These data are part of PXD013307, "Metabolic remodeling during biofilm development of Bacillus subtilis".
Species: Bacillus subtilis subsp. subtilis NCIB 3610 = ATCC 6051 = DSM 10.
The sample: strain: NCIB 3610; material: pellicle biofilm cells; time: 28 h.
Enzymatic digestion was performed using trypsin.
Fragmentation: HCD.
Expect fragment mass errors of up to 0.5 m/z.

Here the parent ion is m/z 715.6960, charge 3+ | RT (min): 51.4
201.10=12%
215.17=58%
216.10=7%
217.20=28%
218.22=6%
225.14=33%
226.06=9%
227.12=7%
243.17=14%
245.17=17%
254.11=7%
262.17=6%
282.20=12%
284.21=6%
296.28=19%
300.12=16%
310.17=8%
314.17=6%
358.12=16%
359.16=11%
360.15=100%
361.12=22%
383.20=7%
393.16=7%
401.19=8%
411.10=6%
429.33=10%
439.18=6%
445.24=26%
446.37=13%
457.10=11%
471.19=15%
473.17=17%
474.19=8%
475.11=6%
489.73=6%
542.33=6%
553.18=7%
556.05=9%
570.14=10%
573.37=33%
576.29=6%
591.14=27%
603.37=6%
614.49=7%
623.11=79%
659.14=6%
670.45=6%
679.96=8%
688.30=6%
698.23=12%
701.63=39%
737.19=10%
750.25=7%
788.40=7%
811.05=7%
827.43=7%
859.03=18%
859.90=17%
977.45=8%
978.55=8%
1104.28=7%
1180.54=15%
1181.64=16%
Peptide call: ELGEPFDIPGIGNHIVM[+15.9949]YK
Estimated probability: 0.99
Modified residues: oxidation on M17; Elemental formula: C98H149N23O29S; Intensity explained: 35%; Backbone bonds with an ion: 9 of 18; Source protein: Uncharacterized N-acetyltransferase YitI (yitI, O06744); Taxon: Bacillus subtilis; Neutral mass: 2144.066 Da; Order not shown by the fragments: E1-L2, P5-F6, D7-I8, P9-I11, G12-I15, Y18-K19
Matched peaks: 215.17 (a2+) | 225.14 (b2-H2O+) | 243.17 (b2+) | 282.20 (b3-H2O+) | 300.12 (b3+) | 310.17 (y2+) | 401.19 (a4+) | 411.10 (b4-H2O+) | 429.33 (b4+) | 439.18 (y3-H2O+) | 457.10 (y3+) | 556.05 (y4+) | 573.37 (y15+++) | 623.11 (y11++) | 737.19 (y13++) | 859.03 (y15++) | 977.45 (y8+)